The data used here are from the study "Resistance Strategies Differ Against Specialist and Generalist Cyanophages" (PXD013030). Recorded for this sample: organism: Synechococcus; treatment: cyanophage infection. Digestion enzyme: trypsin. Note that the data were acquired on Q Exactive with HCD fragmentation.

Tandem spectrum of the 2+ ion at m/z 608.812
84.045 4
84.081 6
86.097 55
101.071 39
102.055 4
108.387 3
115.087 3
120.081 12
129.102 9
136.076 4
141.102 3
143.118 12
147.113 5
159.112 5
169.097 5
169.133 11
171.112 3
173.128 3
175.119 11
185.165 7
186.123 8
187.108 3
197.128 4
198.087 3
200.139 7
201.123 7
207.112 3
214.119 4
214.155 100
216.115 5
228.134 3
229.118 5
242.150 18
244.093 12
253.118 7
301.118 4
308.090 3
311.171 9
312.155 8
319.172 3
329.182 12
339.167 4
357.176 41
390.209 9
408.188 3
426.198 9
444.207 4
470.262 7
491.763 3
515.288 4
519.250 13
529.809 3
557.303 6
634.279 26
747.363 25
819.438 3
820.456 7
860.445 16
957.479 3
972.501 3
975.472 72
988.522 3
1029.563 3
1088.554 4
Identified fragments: 175.119 [y1] | 319.172 [y3] | 390.209 [y4] | 519.250 [y5] | 634.279 [y6] | 747.363 [y7] | 860.445 [y8] | 975.472 [y9] | 1088.554 [y10] | 242.150 [b2] | 357.176 [b3] | 470.262 [b4] | 339.167 [b3-H2O] | 101.071 [a1] | 214.155 [a2] | 329.182 [a3] | 201.123 [int. ID-CO] | 229.118 [int. ID] | 84.045 [imm E-H2O] | 86.097 [imm L/I] | 102.055 [imm E]
Candidate peptides:
1. [Carbamidomethyl]-AIDLIDEAGSR: 0.80
2. none of these: 0.20
Observed mass: 1215.609 Da